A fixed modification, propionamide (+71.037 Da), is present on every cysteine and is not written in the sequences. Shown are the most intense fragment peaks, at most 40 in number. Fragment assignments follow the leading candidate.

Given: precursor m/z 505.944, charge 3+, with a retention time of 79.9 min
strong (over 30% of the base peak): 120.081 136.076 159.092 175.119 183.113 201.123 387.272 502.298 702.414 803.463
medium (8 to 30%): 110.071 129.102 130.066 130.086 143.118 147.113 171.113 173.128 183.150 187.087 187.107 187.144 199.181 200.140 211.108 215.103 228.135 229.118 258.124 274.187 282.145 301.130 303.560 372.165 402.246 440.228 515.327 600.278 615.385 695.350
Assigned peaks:
mz,ion
175.119,y1
274.187,y2
387.272,y3
502.298,y4
615.385,y5
702.414,y6
803.463,y7
229.118,b2
600.278,b5
211.108,b2-H2O
282.145,b3-H2O
695.350,b6-H2O
201.123,a2
143.118,internal-VA-CO
171.113,internal-VA
200.140,internal-NL-CO
228.135,internal-NL
258.124,internal-AW
301.130,internal-WN
372.165,internal-AWN
159.092,imm. W
Putative peptide: EVAWNLTSIDLVR
Estimated probability: 0.99
Chemical formula: C68H110N18O21
Matched intensity: 62%
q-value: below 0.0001
Residues the ladder does not order: E1-V2, A3-N5

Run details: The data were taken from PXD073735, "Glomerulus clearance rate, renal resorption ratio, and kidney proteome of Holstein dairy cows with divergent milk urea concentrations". Species: Bos taurus. Sample conditions: strain: German Holstein; material: kidney cortex and medulla; medium: total mixed ration, 15% crude protein. Digestion enzyme: trypsin. The peptides were measured on Q Exactive HF.